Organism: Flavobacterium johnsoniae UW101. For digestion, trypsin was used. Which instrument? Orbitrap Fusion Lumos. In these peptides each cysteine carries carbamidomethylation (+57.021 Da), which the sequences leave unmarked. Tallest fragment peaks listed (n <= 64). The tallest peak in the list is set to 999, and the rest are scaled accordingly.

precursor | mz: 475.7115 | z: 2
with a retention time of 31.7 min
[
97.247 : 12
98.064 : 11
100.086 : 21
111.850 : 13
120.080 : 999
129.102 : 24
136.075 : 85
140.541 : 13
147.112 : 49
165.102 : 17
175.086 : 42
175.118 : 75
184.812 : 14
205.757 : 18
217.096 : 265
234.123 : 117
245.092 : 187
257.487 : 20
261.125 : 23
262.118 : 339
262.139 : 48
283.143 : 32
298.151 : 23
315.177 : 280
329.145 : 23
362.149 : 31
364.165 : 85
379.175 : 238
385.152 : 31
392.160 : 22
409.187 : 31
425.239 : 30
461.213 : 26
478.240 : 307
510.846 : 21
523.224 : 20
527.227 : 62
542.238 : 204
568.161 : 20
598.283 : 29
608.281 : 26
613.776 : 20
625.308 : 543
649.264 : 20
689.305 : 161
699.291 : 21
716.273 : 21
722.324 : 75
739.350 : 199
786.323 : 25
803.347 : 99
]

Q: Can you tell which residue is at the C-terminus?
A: Arginine, i.e. R.

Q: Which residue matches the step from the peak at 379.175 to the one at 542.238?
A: A difference of 163.063 is observed; it matches tyrosine (Y), residue mass 163.063.

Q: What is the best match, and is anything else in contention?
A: FNFYGM[Oxidation]R
Estimated probability: 0.99

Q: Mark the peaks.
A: 120.080 [immonium F], 136.075 [immonium Y], 175.118 [y1], 234.123 [a2], 245.092 [b2-NH3], 262.118 [b2], 315.177 [y3-CH4SO], 362.149 [y3-NH3], 379.175 [y3], 392.160 [b3-NH3], 409.187 [b3], 478.240 [y4-CH4SO], 542.238 [y4], 625.308 [y5-CH4SO], 689.305 [y5], 739.350 [y6-CH4SO], 786.323 [y6-NH3], 803.347 [y6]

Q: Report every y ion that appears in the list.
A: y1, y3, y4, y5 and y6.

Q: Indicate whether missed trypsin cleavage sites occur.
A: No site was missed.